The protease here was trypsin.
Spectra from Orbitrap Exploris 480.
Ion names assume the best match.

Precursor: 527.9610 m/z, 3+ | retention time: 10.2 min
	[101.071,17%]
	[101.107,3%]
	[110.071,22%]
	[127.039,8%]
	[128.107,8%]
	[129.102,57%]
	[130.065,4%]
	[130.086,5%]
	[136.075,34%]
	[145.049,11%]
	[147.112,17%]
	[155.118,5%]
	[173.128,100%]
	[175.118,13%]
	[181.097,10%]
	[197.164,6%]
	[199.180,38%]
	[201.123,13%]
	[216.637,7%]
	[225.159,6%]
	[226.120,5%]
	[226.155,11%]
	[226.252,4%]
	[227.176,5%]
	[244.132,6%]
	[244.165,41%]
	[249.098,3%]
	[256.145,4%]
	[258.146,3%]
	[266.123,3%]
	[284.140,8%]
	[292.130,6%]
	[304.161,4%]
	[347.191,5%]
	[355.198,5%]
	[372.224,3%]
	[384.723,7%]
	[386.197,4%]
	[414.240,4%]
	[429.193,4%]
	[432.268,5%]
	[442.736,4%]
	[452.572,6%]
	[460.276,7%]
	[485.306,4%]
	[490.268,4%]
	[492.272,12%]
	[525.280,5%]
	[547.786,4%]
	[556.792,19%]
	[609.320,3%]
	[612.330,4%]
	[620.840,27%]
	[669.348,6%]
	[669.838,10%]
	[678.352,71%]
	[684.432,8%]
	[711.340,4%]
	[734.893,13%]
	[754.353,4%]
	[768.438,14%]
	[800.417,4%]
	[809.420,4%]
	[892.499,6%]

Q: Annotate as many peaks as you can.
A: y1 = 175.118, y3 = 432.268, y3^2 = 216.637, y6^2 = 386.197, y7^2 = 442.736, y8^2 = 492.272, y9^2 = 556.792, y10^2 = 620.840, y11^2 = 678.352, y11^3 = 452.572, y12^2 = 734.893, y12^3 = 490.268, b2 = 227.176, y6-NH3 = 754.353, y9-H2O^2 = 547.786, y10-NH3^2 = 612.330, y11-H2O^2 = 669.348, y11-NH3^2 = 669.838, a2 = 199.180, imm K = 101.107, imm H = 110.071

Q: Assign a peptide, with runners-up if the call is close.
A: LIDKEVISHDTRR
Confidence: secure